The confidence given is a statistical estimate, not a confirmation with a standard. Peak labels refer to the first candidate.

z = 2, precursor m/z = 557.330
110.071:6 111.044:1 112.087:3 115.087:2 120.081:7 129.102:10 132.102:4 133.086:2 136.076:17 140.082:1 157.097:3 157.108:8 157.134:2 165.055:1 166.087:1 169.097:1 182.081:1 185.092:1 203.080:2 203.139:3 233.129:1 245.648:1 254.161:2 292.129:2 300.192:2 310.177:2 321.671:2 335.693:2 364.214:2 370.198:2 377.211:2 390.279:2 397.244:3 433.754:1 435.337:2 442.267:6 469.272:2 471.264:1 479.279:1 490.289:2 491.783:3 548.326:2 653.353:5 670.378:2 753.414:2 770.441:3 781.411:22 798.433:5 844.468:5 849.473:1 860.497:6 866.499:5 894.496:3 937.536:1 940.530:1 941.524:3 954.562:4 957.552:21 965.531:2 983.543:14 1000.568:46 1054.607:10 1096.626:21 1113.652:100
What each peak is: 132.102 y1, 203.139 y2, 860.497 y7, 957.552 y8, 479.279 y8 2+, 254.161 b2, 670.378 b5, 335.693 b5 2+, 798.433 b6, 491.783 b8 2+, 940.530 y8-NH3, 490.289 b4-NH3, 245.648 b4-NH3 2+, 653.353 b5-NH3, 781.411 b6-NH3, 894.496 b7-NH3, 965.531 b8-NH3, 770.441 a6, 548.326 precursor-H2O 2+, 1113.652 precursor, 112.087 immonium R-NH3, 136.076 immonium Y
Likeliest peptide: RPPRYQIAI [99%]
Formula: C51H84N16O12; Calculated monoisotopic mass: 1112.6455 Da; Bonds covered: 6 of 8; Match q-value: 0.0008; Protein: Protein-S-isoprenylcysteine O-methyltransferase (ICMT, O60725); Residues: 60-68; Taxon: Homo sapiens; Measured neutral mass: 1112.645 Da

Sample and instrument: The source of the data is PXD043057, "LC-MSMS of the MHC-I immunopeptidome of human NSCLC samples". Sample organism: Homo sapiens. Conditions of this sample: material: lung tumor tissue; clinical group: non-small cell lung carcinoma; extract: MHC class I immunoprecipitation (W6/32), eluted peptides. Take into account that no protease digestion was applied to these peptides. Measured on orbitrap.